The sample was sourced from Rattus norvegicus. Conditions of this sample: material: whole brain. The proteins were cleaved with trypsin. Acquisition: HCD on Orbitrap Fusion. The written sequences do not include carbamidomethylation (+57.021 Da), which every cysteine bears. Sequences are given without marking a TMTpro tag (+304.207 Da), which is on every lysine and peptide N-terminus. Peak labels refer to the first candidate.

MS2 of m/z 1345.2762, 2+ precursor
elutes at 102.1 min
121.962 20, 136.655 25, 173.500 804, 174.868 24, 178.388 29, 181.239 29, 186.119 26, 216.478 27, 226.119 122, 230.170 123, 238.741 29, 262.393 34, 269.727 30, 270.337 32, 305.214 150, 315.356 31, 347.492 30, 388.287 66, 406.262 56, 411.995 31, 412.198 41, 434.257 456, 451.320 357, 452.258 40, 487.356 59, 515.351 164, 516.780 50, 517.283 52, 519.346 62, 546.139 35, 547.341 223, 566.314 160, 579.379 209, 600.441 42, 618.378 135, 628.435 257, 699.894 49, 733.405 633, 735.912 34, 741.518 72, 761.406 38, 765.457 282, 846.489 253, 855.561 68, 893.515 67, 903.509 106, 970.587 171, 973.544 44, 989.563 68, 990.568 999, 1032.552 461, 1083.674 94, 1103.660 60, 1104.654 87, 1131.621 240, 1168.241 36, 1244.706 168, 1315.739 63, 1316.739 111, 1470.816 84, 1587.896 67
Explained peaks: 451.320 [y1 +K]; 579.379 [y2 +Q]; 765.457 [y3 +W]; 893.515 [y4 +Q]; 990.568 [y5 +P]; 1103.660 [y6 +I]; 434.257 [b1 +E]; 547.341 [b2 +I]; 618.378 [b3 +A]; 733.405 [b4 +D]; 846.489 [b5 +L]; 903.509 [b6 +G]; 1032.552 [b7 +E]; 1131.621 [b8 +V]; 1244.706 [b9 +L]; 1315.739 [b10 +A]; 973.544 [y5-NH3]; 406.262 [a1]; 519.346 [a2]; 226.119 [internal-PQ]; 412.198 [internal-PQW]; 305.214 [whole tag]
Top candidate: EIADLGEVLATAVIPQWQK - very strong, 99%
PTMs: only the fixed ones | Formula: C111[13C]14H203N25[15N]4O35 | Monoisotopic mass: 2688.5347 Da | Matched intensity: 62% | Cleavages seen: 16 of 18 | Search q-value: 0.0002 | Source protein: Alanine--tRNA ligase, cytoplasmic (Aars1, P50475) | Protein positions: 794-812